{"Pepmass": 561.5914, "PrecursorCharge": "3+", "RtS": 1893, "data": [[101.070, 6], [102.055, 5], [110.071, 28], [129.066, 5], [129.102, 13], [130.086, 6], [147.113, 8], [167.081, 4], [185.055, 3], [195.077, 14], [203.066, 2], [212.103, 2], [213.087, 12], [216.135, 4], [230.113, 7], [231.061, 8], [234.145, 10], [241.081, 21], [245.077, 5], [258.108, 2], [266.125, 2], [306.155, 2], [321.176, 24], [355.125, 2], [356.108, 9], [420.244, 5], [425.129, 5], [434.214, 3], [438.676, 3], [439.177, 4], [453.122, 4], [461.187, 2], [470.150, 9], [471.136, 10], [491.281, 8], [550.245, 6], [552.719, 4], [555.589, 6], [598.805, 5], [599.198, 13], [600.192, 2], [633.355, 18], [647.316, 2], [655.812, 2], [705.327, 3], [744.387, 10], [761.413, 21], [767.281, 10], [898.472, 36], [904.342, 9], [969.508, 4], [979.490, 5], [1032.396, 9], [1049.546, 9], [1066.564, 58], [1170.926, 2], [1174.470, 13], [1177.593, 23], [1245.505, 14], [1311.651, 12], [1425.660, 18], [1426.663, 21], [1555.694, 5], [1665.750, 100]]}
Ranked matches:
1. QEDDEPAHQAAAVSSK, probability 0.99
Precursor mass error: -1.2 ppm
Share of listed intensity explained: 70%
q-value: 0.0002
Protein match: Uncharacterized protein, isoform B (Dmel\CG9313, A0A0B4LG18)
Ion assignments: a1 101.070 | imm(E) 102.055 | imm(H) 110.071 | y1-H2O 129.102 | y1-NH3 130.086 | y1 147.113 | internal DD-CO 203.066 | y2-H2O 216.135 | a2 230.113 | internal DD 231.061 | y2 234.145 | b2-NH3 241.081 | internal ED 245.077 | b2 258.108 | internal HQ 266.125 | internal PAH 306.155 | y3 321.176 | b3-H2O 355.125 | b3-NH3 356.108 | y4 420.244 | internal PAHQ 434.214 | b4-H2O 470.150 | b4-NH3 471.136 | y5 491.281 | b10-NH3²⁺ 552.719 | p-H2O³⁺ 555.589 | b5-H2O 599.198 | y7 633.355 | y13²⁺ 655.812 | y8-NH3 744.387 | y8 761.413 | b7-H2O 767.281 | y9 898.472 | b8-H2O 904.342 | y10 969.508 | b9-H2O 1032.396 | y11 1066.564 | b11-H2O 1174.470 | y12-H2O 1177.593 | b12-H2O 1245.505 | y14 1425.660 | y14+i 1426.663

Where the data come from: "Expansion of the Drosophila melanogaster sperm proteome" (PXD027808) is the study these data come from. Sample organism: Drosophila melanogaster. Experimental condition: strain: w1118; material: sperm from seminal vesicles; time: 7 days old; medium: cornmeal medium. Proteins were subjected to digestion with trypsin. Data acquired on Q Exactive.